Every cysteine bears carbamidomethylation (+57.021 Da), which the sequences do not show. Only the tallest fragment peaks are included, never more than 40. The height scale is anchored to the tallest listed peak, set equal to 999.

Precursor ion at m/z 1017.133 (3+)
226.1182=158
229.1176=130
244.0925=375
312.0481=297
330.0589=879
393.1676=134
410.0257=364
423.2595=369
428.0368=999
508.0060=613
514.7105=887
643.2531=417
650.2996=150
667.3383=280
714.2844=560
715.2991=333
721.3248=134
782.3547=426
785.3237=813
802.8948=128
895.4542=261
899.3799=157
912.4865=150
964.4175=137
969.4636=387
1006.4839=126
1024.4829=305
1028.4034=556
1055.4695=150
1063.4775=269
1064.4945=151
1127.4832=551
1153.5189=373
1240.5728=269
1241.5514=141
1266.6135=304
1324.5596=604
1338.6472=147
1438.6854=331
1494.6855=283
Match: HM[Oxidation]TADAAANEVIDGQATALEELDDEYLK
Confidence: firm, 99%
Modified residues: oxidation on M2
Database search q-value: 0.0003
Order not shown by the fragments: H1-A6, D13-A16, T17-A18, D24-E25, Y26-K28
Peak identities: {"int EV": 229.1176, "int NE": 244.0925, "b_8++": 393.1676, "y_3": 423.2595, "b_10++": 514.7105, "b_6": 643.2531, "y_5-NH3": 650.2996, "y_5": 667.3383, "b_7": 714.2844, "b_8-CH4SO": 721.3248, "y_6": 782.3547, "b_8": 785.3237, "y_7": 895.4542, "b_9": 899.3799, "b_10-CH4SO": 964.4175, "y_8-H2O": 1006.4839, "y_8": 1024.4829, "b_10": 1028.4034, "b_11-CH4SO": 1063.4775, "b_11": 1127.4832, "y_9": 1153.5189, "b_12": 1240.5728, "y_10": 1266.6135, "y_12": 1438.6854}

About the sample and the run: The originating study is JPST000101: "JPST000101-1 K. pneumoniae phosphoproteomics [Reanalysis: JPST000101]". The biological source of the sample is Klebsiella pneumoniae. Conditions of this sample: extract: phosphopeptide enrichment. The peptides come from proteins digested with trypsin. Which instrument? TripleTOF 5600.